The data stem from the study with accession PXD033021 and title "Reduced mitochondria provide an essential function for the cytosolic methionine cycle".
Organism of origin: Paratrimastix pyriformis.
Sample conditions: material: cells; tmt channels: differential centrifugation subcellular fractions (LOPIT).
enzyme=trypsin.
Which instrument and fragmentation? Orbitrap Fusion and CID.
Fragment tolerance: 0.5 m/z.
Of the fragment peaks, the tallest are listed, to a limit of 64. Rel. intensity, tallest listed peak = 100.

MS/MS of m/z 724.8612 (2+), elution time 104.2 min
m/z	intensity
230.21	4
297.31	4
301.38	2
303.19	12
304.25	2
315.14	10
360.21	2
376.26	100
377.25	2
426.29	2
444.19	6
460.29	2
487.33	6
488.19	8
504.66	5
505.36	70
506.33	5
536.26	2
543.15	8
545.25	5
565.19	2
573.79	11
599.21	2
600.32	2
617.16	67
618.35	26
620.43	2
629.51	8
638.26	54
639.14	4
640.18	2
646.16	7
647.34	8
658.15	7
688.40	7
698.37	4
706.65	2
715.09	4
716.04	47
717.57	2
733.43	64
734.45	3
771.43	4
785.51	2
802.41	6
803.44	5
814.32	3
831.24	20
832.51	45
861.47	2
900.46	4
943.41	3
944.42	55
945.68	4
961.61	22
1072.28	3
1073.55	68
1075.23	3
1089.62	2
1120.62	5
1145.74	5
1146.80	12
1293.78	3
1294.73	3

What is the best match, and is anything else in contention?
[+42.0106]-MEGQEVDLEK[+229.1629] (0.99)

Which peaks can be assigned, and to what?
376.26,y1
505.36,y2
733.43,y4
832.51,y5
961.61,y6
1089.62,y7
1146.80,y8
573.79,y8++
638.26,y9++
303.19,b2
360.21,b3
488.19,b4
617.16,b5
831.24,b7
944.42,b8
1073.55,b9
487.33,y2-H2O
943.41,y6-H2O
599.21,b5-H2O
698.37,b6-H2O
814.32,b7-NH3
460.29,a4
688.40,a6
716.04,precursor-H2O++
377.25,y1 13C
506.33,y2 13C
734.45,y4 13C